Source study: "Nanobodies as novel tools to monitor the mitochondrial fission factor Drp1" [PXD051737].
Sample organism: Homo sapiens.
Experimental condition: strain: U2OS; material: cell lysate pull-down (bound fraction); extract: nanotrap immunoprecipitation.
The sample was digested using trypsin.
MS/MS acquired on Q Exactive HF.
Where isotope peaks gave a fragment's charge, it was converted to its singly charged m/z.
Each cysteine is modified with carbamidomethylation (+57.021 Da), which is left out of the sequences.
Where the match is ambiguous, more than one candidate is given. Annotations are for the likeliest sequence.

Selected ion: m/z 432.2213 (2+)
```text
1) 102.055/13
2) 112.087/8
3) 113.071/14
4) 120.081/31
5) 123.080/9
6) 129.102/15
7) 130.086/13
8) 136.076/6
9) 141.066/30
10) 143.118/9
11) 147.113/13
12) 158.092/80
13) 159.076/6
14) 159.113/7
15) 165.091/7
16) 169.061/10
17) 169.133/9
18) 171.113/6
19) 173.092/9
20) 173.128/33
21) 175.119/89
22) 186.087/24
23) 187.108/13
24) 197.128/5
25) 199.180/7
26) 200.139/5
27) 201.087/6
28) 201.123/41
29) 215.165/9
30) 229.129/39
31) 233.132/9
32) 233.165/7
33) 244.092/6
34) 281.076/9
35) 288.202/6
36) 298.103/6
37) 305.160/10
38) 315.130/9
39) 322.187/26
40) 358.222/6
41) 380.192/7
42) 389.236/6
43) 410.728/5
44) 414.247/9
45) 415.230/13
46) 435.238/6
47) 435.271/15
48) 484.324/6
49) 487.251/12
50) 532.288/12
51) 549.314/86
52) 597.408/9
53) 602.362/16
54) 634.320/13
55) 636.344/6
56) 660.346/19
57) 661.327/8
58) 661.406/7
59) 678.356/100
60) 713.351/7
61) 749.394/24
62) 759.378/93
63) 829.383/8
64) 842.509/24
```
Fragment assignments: 175.119 [y1 +R], 322.187 [y2 +F], 435.271 [y3 +L], 549.314 [y4 +N], 678.356 [y5 +E], 749.394 [y6 +A], 186.087 [b2 +NA], 315.130 [b3 +E], 305.160 [y2-NH3], 532.288 [y4-NH3], 660.346 [y5-H2O], 661.327 [y5-NH3], 169.061 [b2-NH3], 298.103 [b3-NH3], 158.092 [a2], 173.092 [AE-CO internal], 201.087 [AE internal], 244.092 [EN internal], 102.055 [Imm-E], 112.087 [Imm-R-NH3], 120.081 [Imm-F]
Rank 1: NAENLFR
Estimated probability: 99%
Also possible: n/a
PTMs: none; Chemical formula: C37H58N12O12; Calculated monoisotopic mass: 862.4297 Da; Precursor error: -1.9 ppm; Bonds covered: 6 of 6; Source protein: DNA-dependent protein kinase catalytic subunit (PRKDC, P78527); Position in protein: 192-198; Taxon: Homo sapiens; Order not fixed by the main ion series: none